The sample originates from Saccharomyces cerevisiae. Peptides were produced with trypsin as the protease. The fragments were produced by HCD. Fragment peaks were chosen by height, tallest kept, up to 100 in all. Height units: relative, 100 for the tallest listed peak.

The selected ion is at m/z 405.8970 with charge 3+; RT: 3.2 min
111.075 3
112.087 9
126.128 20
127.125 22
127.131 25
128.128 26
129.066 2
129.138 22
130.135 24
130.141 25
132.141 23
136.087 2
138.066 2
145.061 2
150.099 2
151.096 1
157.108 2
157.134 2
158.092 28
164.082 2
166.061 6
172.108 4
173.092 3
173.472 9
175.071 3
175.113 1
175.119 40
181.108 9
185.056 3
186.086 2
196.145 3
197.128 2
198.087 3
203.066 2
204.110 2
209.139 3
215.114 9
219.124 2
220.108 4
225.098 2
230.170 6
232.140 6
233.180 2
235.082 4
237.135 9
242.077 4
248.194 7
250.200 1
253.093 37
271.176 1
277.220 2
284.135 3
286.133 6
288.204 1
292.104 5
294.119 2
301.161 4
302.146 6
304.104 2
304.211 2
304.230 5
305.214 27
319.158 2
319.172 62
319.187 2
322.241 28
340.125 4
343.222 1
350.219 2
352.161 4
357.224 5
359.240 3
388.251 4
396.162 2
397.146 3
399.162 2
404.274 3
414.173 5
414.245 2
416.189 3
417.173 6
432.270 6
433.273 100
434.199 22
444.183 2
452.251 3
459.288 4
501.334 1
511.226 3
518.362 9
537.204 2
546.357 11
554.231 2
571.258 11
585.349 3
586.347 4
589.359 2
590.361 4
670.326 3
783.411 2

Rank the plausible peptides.
[+304.2054]-QIVHDSGR (very high, 99%)

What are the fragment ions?
b1 at 433.273, y3 at 319.172, y1 at 175.119, y1-NH3 at 158.092, tag ion at 305.214, y4 at 434.199, y5 at 571.258, b2 at 546.357, y2-NH3 at 215.114, imm R-NH3 at 112.087, a2 at 518.362, y5^2 at 286.133, y2 at 232.140, y3-NH3 at 302.146, y4-NH3 at 417.173, internal-VHD at 352.161, internal-HDS at 340.125, y3-H2O at 301.161, y6 at 670.326, internal-HDSG at 397.146, y4-H2O at 416.189, y5-NH3 at 554.231, y7 at 783.411, internal-IVH at 350.219, y1-H2O at 157.108